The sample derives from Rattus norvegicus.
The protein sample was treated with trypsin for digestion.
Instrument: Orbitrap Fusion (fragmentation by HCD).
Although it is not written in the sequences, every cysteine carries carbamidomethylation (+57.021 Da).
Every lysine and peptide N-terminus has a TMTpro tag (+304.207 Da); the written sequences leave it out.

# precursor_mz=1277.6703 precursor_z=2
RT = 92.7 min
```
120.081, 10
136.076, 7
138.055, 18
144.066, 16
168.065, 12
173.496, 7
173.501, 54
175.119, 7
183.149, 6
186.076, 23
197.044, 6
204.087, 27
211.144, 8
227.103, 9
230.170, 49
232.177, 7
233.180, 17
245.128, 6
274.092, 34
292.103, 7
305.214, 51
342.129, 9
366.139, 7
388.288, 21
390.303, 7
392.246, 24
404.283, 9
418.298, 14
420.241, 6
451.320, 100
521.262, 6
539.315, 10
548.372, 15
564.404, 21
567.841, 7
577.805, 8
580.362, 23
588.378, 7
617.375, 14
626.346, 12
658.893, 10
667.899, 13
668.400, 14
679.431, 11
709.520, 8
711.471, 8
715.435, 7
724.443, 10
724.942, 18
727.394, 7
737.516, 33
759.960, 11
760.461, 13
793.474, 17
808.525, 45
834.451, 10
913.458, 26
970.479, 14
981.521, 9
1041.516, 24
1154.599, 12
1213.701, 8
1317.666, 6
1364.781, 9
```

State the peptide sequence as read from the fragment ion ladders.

At charge 2+, a precursor m/z of 1277.6703 gives a neutral mass of 2553.326 Da.

y series, reading in from the C-terminus, initial value water plus a proton (19.018):
y1 451.320: +432.302 = K(+304.21)
y2 580.362: +129.042 = E
y3 679.431: +99.069 = V
y4 793.474: +114.043 = N
MH+ minus the last y ion: 1760.86 = a stretch of undetermined residues

b series, read from the N-terminus, beginning at a proton (1.007):
b1 392.246: +391.239 = S with the terminal +304.21
b2 539.315: +147.069 = F
b3 626.346: +87.031 = S
b4 727.394: +101.048 = T
b? 913.458: +186.064 = a gap consistent with W, or A + D, or E + G
b? 970.479: +57.021 = G
b? 1041.516: +71.037 = A
b? 1154.599: +113.083 = L/I
b? 1317.666: +163.067 = Y

Given the precursor mass, the b ion at 1317.666 and the y ion at 793.474 break bonds that are 444.20 apart: a stretch of undetermined residues

These singly charged ions give only part of the sequence: SFST(186.064 Da)GALY(444.20 Da)NVEK. Any L could be I.

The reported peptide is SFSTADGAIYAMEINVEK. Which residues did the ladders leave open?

Gap 186.064 -> AD (186.064)
Gap 444.20 -> AMEI (444.204)
The whole peptide comes to 2553.328 Da, against 2553.326 measured.

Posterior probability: 99%
Fragment matches: 451.32 is y1, 305.21 is cleaved tag, 913.46 is b6, 1041.52 is b8, 392.25 is b1, 580.36 is y2, 793.47 is y4, 970.48 is b7, 626.35 is b3, 1154.60 is b9, 679.43 is y3, 120.08 is immonium F, 539.32 is b2, 727.39 is b4, 136.08 is immonium Y, 1317.67 is b10